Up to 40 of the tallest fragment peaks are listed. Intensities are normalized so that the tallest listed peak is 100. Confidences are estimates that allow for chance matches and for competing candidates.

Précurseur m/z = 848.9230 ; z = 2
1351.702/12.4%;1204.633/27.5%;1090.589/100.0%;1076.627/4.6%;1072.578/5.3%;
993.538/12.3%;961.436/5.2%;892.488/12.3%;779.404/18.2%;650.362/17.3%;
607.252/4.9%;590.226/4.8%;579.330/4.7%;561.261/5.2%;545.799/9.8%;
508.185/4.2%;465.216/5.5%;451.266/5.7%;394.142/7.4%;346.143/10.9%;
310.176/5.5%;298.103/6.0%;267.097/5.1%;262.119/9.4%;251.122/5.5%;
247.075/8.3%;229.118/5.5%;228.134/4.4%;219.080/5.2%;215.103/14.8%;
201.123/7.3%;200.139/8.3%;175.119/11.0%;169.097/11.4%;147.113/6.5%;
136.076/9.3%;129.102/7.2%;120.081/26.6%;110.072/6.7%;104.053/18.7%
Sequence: VN[Deamidated]MFNPTLEAQYIR
Probability: 95%
Modified residues: deamidation on N2; Elemental formula: C76H117N19O23S; Precursor mass error: +1.4 ppm; Bonds covered: 11 of 13; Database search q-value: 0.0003; Observed mass: 1695.831 Da
Annotated peaks: 175.119 -> y1; 451.266 -> y3; 579.330 -> y4; 650.362 -> y5; 779.404 -> y6; 892.488 -> y7; 993.538 -> y8; 1090.589 -> y9; 545.799 -> y9^2; 1204.633 -> y10; 1351.702 -> y11; 215.103 -> b2; 346.143 -> b3; 607.252 -> b5; 1072.578 -> y9-18; 590.226 -> b5-17; 219.080 -> int N[Deamidated]M-28; 247.075 -> int N[Deamidated]M; 262.119 -> int FN; 394.142 -> int N[Deamidated]MF; 508.185 -> int N[Deamidated]MFN; 104.053 -> imm(M); 120.081 -> imm(F); 136.076 -> imm(Y)

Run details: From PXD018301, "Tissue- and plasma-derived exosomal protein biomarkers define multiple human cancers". The study covers Homo sapiens and Mus musculus. Sample details: strain: 4T1 (breast cancer cell line); material: exosomes from cell culture supernatant; extract: sequential ultracentrifugation, tryptic digest. Protease for the digest: trypsin. Acquired with HCD fragmentation.